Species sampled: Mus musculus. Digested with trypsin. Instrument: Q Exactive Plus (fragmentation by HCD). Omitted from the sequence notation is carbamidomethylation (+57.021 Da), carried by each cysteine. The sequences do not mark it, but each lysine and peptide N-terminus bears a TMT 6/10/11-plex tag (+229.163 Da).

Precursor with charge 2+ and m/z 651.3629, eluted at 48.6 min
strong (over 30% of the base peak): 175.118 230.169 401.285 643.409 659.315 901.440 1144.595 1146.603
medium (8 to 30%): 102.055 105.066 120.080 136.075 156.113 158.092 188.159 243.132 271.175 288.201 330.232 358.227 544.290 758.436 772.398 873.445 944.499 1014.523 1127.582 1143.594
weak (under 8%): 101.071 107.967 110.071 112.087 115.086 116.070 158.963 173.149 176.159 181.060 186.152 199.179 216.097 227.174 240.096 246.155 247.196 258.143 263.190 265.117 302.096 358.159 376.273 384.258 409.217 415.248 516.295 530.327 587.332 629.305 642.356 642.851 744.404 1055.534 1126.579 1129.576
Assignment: QGEDIEIIR
Certainty: 99%
Chemical formula: C53[13C]4H97N14[15N]O19; Monoisotopic mass: 1300.7190 Da; Mass error: -5.9 ppm; Bond coverage: 8 of 8; Source protein: FYN-binding protein 1 (Fyb1, O35601); Position in protein: 521-529; Species: Mus musculus
Annotated peaks: 175.12 -> y1; 288.20 -> y2; 401.29 -> y3; 530.33 -> y4; 643.41 -> y5; 758.44 -> y6; 944.50 -> y8; 358.23 -> b1; 415.25 -> b2; 544.29 -> b3; 659.32 -> b4; 772.40 -> b5; 901.44 -> b6; 1014.52 -> b7; 158.09 -> y1-NH3; 271.18 -> y2-NH3; 384.26 -> y3-NH3; 330.23 -> a1; 516.30 -> a3; 744.40 -> a5; 873.45 -> a6; 642.36 -> parent-H2O 2+; 642.85 -> parent-NH3 2+; 199.18 -> int(II-CO); 227.17 -> int(II); 243.13 -> int(IE); 302.10 -> int(GED); 358.16 -> int(EDI); 101.07 -> Q immonium; 102.06 -> E immonium; 112.09 -> R-NH3 immonium; 230.17 -> whole tag